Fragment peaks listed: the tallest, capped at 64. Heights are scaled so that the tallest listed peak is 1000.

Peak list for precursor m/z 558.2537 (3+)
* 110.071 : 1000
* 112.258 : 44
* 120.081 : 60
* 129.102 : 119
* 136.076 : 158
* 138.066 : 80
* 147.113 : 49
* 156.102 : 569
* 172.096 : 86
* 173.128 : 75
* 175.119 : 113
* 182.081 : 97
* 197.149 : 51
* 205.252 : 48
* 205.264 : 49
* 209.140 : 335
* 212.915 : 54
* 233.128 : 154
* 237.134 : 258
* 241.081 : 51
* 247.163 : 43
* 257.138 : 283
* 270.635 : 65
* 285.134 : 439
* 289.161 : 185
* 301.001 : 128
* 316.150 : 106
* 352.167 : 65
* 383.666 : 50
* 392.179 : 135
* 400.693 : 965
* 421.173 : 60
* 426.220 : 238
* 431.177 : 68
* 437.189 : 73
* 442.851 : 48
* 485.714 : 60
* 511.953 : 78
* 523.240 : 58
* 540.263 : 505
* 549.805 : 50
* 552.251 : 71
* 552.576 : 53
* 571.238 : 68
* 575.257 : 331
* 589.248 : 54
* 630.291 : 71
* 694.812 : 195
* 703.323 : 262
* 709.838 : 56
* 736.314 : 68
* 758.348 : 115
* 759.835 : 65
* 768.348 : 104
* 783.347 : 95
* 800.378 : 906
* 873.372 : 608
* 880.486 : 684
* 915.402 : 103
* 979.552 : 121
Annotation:
m/z 175.119: y1 +R
m/z 289.161: y2 +N
m/z 426.220: y3 +H
m/z 540.263: y4 +N
m/z 270.635: y4++
m/z 703.323: y5 +Y
m/z 352.167: y5++
m/z 800.378: y6 +P
m/z 400.693: y6++
m/z 915.402: y7 +D
m/z 694.812: y11++
m/z 768.348: y12++ +F
m/z 285.134: b2 +HF
m/z 758.348: b6
m/z 873.372: b7 +D
m/z 437.189: b7++
m/z 485.714: b8++ +P
m/z 523.240: y4-NH3
m/z 783.347: y6-NH3
m/z 392.179: y6-NH3++
m/z 759.835: y12-NH3++
m/z 257.138: a2
m/z 552.251: precursor-H2O+++
m/z 552.576: precursor-NH3+++
m/z 316.150: internal-DK(+72.02)
m/z 421.173: internal-FGTD
m/z 431.177: internal-DK(+72.02)D
m/z 110.071: imm H
m/z 120.081: imm F
m/z 136.076: imm Y
Call: HFGTDK(+72.02)DPYNHNR [moderate, 75%]
Observed mass: 1671.739 Da

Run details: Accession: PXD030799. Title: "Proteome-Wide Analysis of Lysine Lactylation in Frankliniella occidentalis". Organism(s): Frankliniella sp. BIOUG14947-G11. Conditions of this sample: material: whole insect; extract: anti-lactyllysine immunoaffinity enrichment. Protease used: trypsin. The measurements used Q Exactive HF as the mass spectrometer and HCD for fragmentation.